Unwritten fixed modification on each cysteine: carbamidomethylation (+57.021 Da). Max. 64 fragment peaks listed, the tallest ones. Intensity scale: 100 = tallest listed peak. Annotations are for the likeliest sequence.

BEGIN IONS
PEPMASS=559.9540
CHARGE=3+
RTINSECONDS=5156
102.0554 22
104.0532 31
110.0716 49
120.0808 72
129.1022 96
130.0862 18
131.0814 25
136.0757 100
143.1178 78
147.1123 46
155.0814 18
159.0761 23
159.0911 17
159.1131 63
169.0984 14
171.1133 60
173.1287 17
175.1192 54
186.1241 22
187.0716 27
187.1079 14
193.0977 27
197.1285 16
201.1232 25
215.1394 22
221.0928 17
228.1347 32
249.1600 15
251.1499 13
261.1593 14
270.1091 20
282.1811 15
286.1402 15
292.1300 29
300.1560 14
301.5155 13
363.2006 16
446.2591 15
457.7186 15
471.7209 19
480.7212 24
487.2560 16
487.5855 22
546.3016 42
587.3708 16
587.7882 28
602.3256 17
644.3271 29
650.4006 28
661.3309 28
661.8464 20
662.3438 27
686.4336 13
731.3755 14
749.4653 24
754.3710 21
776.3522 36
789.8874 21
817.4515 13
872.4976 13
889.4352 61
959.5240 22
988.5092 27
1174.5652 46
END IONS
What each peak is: y(1) at 147.1123 | y(4) at 546.3016 | y(5) at 661.3309 | y(6) at 776.3522 | y(7) at 889.4352 | y(8) at 988.5092 | y(10) at 1174.5652 | y(10)++ at 587.7882 | y(11)++ at 644.3271 | y(13)++ at 754.3710 | y(14)++ at 789.8874 | b(2) at 171.1133 | b(3) at 228.1347 | y(1)-H2O at 129.1022 | y(1)-NH3 at 130.0862 | a(2) at 143.1178 | int. GEV at 286.1402 | int. AGY at 292.1300 | int. LGE at 300.1560 | imm(E) at 102.0554 | imm(Y) at 136.0757
Proposed peptide: VAGYLGEVLDDQRDK (confidence 99%)
Modifications: none
Molecular formula: C72H116N20O26
Theoretical neutral mass: 1676.8370 Da
Bond coverage: 11 of 14
Order taken from the database: G6-E7, Q12-D14

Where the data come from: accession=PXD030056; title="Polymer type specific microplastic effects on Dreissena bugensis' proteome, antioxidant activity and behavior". Organism: Dreissena rostriformis bugensis. Sample details: material: digestive gland. Protein cleavage by trypsin. Source instrument: Q Exactive HF-X.